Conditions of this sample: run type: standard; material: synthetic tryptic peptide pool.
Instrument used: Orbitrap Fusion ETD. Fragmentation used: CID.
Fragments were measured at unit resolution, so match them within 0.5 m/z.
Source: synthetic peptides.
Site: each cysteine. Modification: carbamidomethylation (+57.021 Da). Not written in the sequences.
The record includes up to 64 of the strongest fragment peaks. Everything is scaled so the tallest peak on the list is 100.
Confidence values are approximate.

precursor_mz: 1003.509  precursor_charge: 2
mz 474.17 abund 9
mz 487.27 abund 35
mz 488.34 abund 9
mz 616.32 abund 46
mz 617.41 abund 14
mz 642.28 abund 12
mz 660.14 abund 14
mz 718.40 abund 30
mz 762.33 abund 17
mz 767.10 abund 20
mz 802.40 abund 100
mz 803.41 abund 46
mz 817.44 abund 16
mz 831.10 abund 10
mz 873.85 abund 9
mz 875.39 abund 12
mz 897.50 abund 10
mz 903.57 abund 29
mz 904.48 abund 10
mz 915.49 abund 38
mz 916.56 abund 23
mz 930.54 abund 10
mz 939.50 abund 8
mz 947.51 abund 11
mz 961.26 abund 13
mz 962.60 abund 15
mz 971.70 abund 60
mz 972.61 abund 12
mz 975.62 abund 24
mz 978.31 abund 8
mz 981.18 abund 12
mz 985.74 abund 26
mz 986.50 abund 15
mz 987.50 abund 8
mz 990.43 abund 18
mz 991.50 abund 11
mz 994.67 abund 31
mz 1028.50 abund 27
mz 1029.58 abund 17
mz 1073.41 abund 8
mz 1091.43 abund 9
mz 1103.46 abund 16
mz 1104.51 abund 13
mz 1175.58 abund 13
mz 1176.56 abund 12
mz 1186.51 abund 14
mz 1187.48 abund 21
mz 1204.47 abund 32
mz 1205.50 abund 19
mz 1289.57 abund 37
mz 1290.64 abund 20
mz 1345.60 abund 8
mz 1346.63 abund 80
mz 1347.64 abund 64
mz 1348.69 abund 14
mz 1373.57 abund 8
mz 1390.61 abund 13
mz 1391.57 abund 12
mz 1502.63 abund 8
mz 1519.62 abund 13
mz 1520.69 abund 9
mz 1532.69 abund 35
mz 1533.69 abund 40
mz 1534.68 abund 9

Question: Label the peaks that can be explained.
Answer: {"y7": 802.40, "y12": 1346.63, "y12 13C": 1347.64, "y6": 616.32, "y7 13C": 803.41, "y13 13C": 1533.69, "y8": 915.49, "y11": 1289.57, "y13": 1532.69, "y5": 487.27, "b11": 1204.47, "precursor-H2O++": 994.67, "y16++": 903.57, "y9": 1028.50, "y8 13C": 916.56, "b11-NH3": 1187.48, "y11 13C": 1290.64, "y13++": 767.10, "b11 13C": 1205.50, "y9 13C": 1029.58, "y6 13C": 617.41, "b6": 660.14, "b11-H2O": 1186.51, "y10": 1175.58, "b13": 1519.62, "b12": 1390.61, "b9-NH3": 961.26, "b6-H2O": 642.28, "y10 13C": 1176.56, "b12 13C": 1391.57, "b13 13C": 1520.69, "y5 13C": 488.34, "b10": 1091.43, "b5": 474.17, "b10-H2O": 1073.41, "b9": 978.31, "b12-NH3": 1373.57, "b13-NH3": 1502.63}

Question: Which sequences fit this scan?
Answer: LSGSEWGNM(+15.99)LLWEGGLIK - 0.99

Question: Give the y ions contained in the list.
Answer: y5, y6, y7, y8, y9, y10, y11, y12, y13 and y16.